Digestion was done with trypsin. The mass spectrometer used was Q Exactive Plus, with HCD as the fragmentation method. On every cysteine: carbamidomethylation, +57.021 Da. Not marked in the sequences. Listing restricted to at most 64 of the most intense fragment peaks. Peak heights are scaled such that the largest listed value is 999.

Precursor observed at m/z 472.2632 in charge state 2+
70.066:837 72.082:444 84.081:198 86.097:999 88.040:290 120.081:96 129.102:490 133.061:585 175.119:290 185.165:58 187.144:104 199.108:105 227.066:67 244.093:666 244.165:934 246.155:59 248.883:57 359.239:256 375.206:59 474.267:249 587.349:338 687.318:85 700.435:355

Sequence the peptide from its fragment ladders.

Precursor (2+) at m/z 472.2632: neutral mass 942.512 Da.

The y ladder begins at 19.018 (water plus a proton) and is read from the C-terminus:
y1 175.119: +156.101 = R
y2 246.155: +71.036 = A
y3 359.239: +113.084 = L/I
y4 474.267: +115.028 = D
y5 587.349: +113.082 = L/I
y6 700.435: +113.086 = L/I
MH+ minus the last y ion: 243.08 = a gap that fits D + Q, or E + N, or G + W (order open)

Result: <243.08>LLDLAR, incomplete where a mass is shown. I and L are not distinguished.

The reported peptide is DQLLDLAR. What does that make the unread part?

DQ accounts for the 243.08 gap (calc. 243.086).
Total: 942.513 Da calculated, 942.512 Da from the precursor.

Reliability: 0.90
Also possible: DQILDAIR, probability 0.10
Fragment matches (best match): imm L/I 86.097, b2 244.093, y6 700.435, y5 587.349, y1 175.119, a1 88.040, y3 359.239, y4 474.267, b2-NH3 227.066, y2 246.155